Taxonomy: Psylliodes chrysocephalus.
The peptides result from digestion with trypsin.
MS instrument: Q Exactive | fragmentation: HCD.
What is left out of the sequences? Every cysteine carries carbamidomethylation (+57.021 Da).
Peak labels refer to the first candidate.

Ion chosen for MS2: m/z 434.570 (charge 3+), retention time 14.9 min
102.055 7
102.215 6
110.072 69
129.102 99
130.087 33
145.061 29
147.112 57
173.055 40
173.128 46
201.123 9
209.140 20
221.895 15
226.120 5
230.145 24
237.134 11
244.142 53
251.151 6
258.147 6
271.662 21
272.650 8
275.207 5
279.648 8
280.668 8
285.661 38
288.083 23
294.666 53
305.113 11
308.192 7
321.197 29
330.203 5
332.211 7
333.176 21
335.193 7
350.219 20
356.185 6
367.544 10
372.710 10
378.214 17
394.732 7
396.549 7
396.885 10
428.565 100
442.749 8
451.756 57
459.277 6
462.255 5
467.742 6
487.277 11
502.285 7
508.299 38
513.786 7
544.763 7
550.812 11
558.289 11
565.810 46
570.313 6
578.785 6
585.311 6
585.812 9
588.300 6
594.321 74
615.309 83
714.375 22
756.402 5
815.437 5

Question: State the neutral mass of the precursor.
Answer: 1300.688 Da, where the mass equals 3 times (m/z − 1.00728).

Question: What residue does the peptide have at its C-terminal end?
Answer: K, lysine.

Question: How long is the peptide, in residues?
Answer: Peptide length = 12 residues.

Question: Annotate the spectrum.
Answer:
- y1, 147.11
- y3, 333.18
- y5, 558.29
- y5 2+, 279.65
- y6, 615.31
- y7, 714.38
- b2, 237.13
- b3, 350.22
- b4, 487.28
- b4 2+, 244.14
- b5 2+, 294.67
- b7 2+, 372.71
- y1-H2O, 129.10
- y1-NH3, 130.09
- y2-H2O, 258.15
- y9-H2O 2+, 467.74
- b3-H2O, 332.21
- b5-H2O, 570.31
- b5-H2O 2+, 285.66
- b6-H2O 2+, 335.19
- a2, 209.14
- precursor-H2O 3+, 428.57
- int TV-CO, 173.13
- int TV, 201.12
- int PQ, 226.12
- int IH, 251.15
- immonium E, 102.06
- immonium H, 110.07

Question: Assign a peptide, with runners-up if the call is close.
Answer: HVIHTVGPQGEK [0.99]

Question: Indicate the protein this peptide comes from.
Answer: Macro domain-containing protein (PSYICH_LOCUS12972, A0A9P0D0W4), residues 135 to 146.